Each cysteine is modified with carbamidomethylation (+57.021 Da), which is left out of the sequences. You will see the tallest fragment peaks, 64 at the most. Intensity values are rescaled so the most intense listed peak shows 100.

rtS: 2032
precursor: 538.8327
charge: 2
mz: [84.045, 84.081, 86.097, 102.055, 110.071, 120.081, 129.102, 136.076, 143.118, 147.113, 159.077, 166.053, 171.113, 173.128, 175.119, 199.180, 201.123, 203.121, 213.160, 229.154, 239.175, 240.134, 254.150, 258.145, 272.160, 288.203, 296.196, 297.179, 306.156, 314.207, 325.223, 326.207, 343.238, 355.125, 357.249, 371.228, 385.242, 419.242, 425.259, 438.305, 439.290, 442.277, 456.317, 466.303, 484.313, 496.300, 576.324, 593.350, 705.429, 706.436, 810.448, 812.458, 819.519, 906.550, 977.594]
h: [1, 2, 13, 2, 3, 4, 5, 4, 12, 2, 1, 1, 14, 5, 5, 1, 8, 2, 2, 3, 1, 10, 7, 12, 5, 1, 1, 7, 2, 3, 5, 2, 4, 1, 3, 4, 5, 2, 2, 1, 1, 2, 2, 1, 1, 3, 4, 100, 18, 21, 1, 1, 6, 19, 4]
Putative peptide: VASLLPAHIR
How sure: confident
Formula: C49H85N15O12
Calculated monoisotopic mass: 1075.6502 Da
Mass error: +0.6 ppm
Explained intensity: 81%
Source protein: Phospho-2-dehydro-3-deoxyheptonate aldolase (SMACR_04834, A0A8S8ZV66)
Observed mass: 1075.651 Da
Matched peaks: y5 (593.350), y6 (706.436), y8 (906.550), b2 (171.113), L/I immonium (86.097), b3 (258.145), a2 (143.118), b3-H2O (240.134), int SL (201.123), int ASL-H2O (254.150), y5 2+ (297.179), y7 (819.519), int ASL (272.160), int ASLL (385.242), y1 (175.119), int SL-CO (173.128), y5-NH3 (576.324), y9 (977.594), b4 (371.228), H immonium (110.071), int SLL (314.207), y4 (496.300), y3 (425.259), a5 (456.317), int LPAH (419.242), int PAH (306.156), int AS (159.077), int SLL-H2O (296.196), b5 (484.313), y2 (288.203), b5-H2O (466.303)

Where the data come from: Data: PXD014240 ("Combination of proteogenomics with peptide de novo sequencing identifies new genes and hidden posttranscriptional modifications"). Origin (species): Sordaria macrospora. The sample: strain: R19027 (wild type); genotype: wild type; genome: PRJNA391581; material: mycelium; time: 7 days; medium: BMM liquid medium; method: trypsin digestion, pH 8. Protease used: trypsin.